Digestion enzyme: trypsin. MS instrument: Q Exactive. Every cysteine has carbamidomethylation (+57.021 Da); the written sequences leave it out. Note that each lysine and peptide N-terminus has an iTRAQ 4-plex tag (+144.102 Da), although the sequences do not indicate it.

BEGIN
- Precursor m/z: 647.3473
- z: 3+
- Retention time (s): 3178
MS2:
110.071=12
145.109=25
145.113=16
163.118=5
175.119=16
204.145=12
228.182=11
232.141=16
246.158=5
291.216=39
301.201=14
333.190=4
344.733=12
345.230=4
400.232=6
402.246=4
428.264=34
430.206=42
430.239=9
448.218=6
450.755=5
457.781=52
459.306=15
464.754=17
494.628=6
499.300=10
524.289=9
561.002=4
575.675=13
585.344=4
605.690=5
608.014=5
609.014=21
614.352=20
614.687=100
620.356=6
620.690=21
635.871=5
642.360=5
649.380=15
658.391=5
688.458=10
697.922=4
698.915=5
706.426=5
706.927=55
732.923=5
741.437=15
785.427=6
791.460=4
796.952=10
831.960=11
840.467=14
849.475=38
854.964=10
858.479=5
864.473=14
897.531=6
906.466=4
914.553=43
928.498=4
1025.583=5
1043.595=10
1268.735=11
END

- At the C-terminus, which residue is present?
  K, that is, lysine.

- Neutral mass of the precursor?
  Multiplying (m/z − 1.00728) by 3 gives a neutral mass of 1939.020 Da.

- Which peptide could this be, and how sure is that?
  SES(ph)PKEPEQLRK - 99%

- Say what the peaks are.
  614.687  p-H3PO4^3
706.927  y9^2
457.781  y6^2
914.553  y6
430.206  b3-H3PO4
291.216  y1
145.109  cleaved tag
464.754  b6-H3PO4^2
232.141  b1
741.437  y10-H3PO4^2
204.145  a1
344.733  y4^2
1043.595  y7
688.458  y4
499.300  int PKE
400.232  b5-H3PO4^2
897.531  y6-NH3
1025.583  y7-H2O
697.922  y9-H2O^2
928.498  b6-H3PO4
333.190  a2
402.246  int KE